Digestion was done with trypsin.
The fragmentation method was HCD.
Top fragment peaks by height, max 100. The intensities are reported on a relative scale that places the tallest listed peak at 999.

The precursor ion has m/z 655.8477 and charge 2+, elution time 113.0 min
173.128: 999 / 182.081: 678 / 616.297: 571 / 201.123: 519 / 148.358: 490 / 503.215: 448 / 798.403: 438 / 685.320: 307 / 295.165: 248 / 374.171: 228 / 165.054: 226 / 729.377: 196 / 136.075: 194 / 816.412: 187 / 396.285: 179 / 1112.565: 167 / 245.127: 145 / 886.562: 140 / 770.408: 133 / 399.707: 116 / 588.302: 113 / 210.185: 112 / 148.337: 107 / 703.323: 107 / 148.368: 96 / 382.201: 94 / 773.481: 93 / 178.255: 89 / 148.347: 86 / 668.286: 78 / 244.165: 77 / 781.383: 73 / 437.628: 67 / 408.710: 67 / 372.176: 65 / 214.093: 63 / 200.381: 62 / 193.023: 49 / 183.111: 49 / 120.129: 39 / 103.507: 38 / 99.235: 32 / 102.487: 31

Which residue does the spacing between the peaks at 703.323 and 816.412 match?
The observed gap, 113.089, agrees with the residue mass of leucine or isoleucine (L/I), 113.084.

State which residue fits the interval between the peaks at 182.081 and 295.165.
gap=113.084; residue=leucine or isoleucine (L/I); residue mass=113.084

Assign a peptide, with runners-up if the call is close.
1. SIPFEELISLY, probability 0.99

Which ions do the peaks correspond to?
182.081 (y1), 295.165 (y2), 382.201 (y3), 201.123 (b2), 703.323 (b6), 816.412 (b7), 183.111 (b2-H2O), 685.320 (b6-H2O), 798.403 (b7-H2O), 173.128 (a2), 245.127 (internal PF), 372.176 (internal EEL), 374.171 (internal PFE), 503.215 (internal PFEE), 616.297 (internal PFEEL), 729.377 (internal PFEELI), 136.075 (Y immonium)

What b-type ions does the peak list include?
b2, b6 and b7.